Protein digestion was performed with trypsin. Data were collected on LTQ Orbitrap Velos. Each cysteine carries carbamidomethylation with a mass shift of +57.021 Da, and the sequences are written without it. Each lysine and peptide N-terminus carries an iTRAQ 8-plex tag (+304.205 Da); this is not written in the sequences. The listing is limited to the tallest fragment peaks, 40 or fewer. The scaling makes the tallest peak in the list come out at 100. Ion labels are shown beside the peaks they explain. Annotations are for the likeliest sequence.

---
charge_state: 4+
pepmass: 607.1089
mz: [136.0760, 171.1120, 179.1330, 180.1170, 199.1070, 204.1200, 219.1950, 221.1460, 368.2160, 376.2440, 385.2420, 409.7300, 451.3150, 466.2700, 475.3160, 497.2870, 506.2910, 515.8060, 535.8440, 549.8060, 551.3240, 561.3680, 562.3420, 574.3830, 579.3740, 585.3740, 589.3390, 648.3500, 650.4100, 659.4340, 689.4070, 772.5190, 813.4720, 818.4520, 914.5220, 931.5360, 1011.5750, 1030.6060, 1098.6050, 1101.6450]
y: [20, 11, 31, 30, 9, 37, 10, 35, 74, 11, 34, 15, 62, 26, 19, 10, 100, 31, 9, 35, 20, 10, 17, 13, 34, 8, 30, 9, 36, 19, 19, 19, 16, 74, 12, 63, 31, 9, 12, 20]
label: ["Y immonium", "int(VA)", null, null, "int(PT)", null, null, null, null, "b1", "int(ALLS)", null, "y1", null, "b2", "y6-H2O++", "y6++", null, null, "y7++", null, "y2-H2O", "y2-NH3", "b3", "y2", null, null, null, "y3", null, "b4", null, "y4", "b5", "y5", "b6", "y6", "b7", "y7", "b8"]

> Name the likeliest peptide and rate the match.
AVVDELVALLSPTYAQK
How sure: secure, 99%
Also possible: none in contention

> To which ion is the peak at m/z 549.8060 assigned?
The peak at m/z 549.8060 is the ion y7++, which here means the last 7 residues (SPTYAQK), charge 2+.

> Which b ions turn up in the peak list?
b1, b2, b3, b4, b5, b6, b7 and b8.

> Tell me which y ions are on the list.
y1, y2, y3, y4, y5, y6 and y7.